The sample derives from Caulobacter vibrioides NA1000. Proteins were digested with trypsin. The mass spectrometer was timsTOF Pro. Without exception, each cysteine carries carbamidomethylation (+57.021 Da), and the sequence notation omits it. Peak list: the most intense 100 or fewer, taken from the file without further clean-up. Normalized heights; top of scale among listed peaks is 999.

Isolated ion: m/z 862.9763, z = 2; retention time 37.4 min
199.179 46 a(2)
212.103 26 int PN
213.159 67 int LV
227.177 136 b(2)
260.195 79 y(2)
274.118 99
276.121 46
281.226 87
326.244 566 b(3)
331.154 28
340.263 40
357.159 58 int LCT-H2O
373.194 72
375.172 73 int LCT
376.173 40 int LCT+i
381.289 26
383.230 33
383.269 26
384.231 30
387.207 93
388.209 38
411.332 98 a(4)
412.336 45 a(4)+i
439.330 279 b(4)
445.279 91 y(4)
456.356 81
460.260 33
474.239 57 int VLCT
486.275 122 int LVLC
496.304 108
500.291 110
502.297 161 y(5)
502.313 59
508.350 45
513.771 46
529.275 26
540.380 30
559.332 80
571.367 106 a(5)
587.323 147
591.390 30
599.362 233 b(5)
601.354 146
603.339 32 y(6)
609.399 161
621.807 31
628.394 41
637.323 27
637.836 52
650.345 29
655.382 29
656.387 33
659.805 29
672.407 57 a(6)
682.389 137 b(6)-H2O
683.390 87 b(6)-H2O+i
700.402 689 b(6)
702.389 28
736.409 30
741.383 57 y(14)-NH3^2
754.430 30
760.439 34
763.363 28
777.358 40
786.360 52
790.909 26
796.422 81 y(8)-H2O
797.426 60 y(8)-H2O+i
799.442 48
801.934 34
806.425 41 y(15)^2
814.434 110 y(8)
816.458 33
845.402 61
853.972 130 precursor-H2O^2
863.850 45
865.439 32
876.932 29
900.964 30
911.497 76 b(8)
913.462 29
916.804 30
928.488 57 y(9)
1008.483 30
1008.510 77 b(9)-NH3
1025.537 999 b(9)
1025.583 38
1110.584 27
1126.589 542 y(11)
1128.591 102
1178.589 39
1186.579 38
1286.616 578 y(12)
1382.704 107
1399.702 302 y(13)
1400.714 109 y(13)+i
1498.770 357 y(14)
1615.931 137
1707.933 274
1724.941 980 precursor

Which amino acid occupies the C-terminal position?
K, that is, lysine.

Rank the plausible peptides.
LLVLCTPNNPTGNALK
Assignment confidence: 99%

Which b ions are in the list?
b2, b3, b4, b5, b6, b8 and b9.

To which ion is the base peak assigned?
Peak at m/z 1025.537, assigned b(9): the first 9 residues (LLVLCTPNN), charge 1+.

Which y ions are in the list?
y2, y4, y5, y6, y8, y9, y11, y12, y13, y14 and y15.